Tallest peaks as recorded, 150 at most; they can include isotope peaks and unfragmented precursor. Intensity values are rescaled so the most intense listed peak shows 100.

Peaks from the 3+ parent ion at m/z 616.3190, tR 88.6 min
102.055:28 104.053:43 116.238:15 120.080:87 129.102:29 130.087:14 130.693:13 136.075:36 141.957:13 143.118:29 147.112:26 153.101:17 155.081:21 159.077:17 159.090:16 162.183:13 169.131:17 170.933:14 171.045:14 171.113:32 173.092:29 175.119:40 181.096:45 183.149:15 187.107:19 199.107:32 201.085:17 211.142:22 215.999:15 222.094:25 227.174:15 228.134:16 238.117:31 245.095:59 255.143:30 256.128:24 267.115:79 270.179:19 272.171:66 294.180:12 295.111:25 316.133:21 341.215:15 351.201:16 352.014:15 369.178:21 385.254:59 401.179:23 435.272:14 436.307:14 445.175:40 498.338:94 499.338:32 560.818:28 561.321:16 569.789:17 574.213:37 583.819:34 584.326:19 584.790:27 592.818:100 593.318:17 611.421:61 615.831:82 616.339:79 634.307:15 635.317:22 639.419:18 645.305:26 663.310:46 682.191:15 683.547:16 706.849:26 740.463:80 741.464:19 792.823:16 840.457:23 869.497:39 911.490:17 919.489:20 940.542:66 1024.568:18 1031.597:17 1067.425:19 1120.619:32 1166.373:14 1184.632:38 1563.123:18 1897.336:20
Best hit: MYGPTIPM(+15.99)AEEILIPR [confident]
Theoretical neutral mass: 1845.9369 Da
Cleavages seen: 9 of 15
Residues the ladder does not order: M1-Y2, G3-I6, P7-M8, A9-E10
Assignments: imm. E at 102.06 | imm. M at 104.05 | imm. Y at 136.08 | int GP at 155.08 | int PT-28 at 171.11 | int AE-28 at 173.09 | y1 at 175.12 | int PT-18 at 181.10 | int IP-28 at 183.15 | int PT at 199.11 | int AE at 201.09 | int IP at 211.14 | int IL at 227.17 | int GPT-18 at 238.12 | int PM(+15.99) at 245.10 | y2-17 at 255.14 | int GPT at 256.13 | a2 at 267.12 | y2 at 272.17 | b2 at 295.11 | int PM(+15.99)A at 316.13 | y3 at 385.25 | int PM(+15.99)AE at 445.18 | y4 at 498.34 | y4 M+1 at 499.34 | y10-64^2 at 560.82 | y10-64^2 M+1 at 561.32 | int PM(+15.99)AEE at 574.21 | y10-18^2 at 583.82 | y10-18^2 M+1 at 584.33 | y10^2 at 592.82 | y10^2 M+1 at 593.32 | y5 at 611.42 | a6 at 635.32 | b6-18 at 645.31 | b6 at 663.31 | y6 at 740.46 | y6 M+1 at 741.46 | y8 at 940.54 | y10 at 1184.63

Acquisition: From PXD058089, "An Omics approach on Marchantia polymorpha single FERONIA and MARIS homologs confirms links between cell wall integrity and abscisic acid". Sample species: Marchantia polymorpha. Sample details: run type: fraction series; material: thallus with rhizoids; pooled conditions: Tak-1, Tak-2, Mpfer-1, Mpmri-1; extract: strong cation exchange fractionation; fraction: SCX fraction 6. Digested with trypsin. Fragment spectra were generated by HCD and measured on Q Exactive Plus.